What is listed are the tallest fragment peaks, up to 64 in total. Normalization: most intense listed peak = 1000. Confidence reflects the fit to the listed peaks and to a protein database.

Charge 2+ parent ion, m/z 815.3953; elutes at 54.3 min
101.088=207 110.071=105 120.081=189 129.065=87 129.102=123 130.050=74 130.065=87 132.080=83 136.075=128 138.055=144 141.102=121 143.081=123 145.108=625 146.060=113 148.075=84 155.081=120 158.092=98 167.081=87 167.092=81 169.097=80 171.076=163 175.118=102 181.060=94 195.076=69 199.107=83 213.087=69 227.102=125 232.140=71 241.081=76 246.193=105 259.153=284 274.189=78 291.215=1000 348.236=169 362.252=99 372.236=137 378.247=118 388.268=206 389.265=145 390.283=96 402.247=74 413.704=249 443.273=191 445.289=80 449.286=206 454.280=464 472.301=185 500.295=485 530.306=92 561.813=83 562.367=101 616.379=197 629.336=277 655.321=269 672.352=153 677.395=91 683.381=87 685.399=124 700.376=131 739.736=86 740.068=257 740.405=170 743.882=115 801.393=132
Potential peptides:
* [+144.1021]-NLQEAEEW[+31.9898]YK[+144.1021] | 90%
Monoisotopic mass: 1628.7926 Da
Precursor error: -10.1 ppm
Explained intensity: 42%
Backbone bonds with an ion: 9 of 9
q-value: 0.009
Order not fixed by the main ion series: none
Peaks accounted for:
imm. Y	136.075
cleaved tag	145.108
b1	259.153
y1-NH3	274.189
y1	291.215
b2	372.236
y2	454.280
a3	472.301
b3	500.295
b4	629.336
y3-NH3	655.321
y3	672.352
b5	700.376
y4	801.393

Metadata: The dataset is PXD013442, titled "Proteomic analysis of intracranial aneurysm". Source species: Homo sapiens. Conditions of this sample: material: brain vessel tissue; groups in itraq mix: control and three intracranial aneurysm subgroups (pooled). The digest was prepared with trypsin. The fragmentation method was HCD, and the measurements were made on LTQ Orbitrap.